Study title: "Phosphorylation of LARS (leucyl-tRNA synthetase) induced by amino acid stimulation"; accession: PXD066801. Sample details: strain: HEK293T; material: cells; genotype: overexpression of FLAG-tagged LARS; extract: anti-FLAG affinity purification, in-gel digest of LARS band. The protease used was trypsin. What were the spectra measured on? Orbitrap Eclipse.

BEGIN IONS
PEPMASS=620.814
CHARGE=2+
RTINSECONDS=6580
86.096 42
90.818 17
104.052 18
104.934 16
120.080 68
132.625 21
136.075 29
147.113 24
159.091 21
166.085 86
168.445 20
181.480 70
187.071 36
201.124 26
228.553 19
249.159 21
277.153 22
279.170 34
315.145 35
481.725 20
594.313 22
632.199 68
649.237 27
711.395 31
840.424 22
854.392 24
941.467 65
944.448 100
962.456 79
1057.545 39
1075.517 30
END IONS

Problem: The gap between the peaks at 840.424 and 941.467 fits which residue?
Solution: The residue matching the gap of 101.043 is threonine (T), residue mass 101.048.

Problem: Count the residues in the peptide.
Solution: 10 residues in total.

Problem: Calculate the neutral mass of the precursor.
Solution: The value is 1239.613 Da, the product of (m/z − 1.00728) and 2.

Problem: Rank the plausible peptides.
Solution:
- EGLTERFELF 99%

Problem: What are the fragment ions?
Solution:
944.45: b8-18
166.09: y1
962.46: b8
120.08: Imm-F
941.47: y7
86.10: Imm-L/I
1057.55: b9-18
187.07: b2
279.17: y2
840.42: y6
481.73: b8^2+

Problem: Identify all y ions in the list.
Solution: y1, y2, y6 and y7.

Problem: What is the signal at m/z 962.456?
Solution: m/z: 962.456 | Ion: b8 | Description: the first 8 residues (EGLTERFE), charge 1+

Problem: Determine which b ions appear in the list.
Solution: b2 and b8.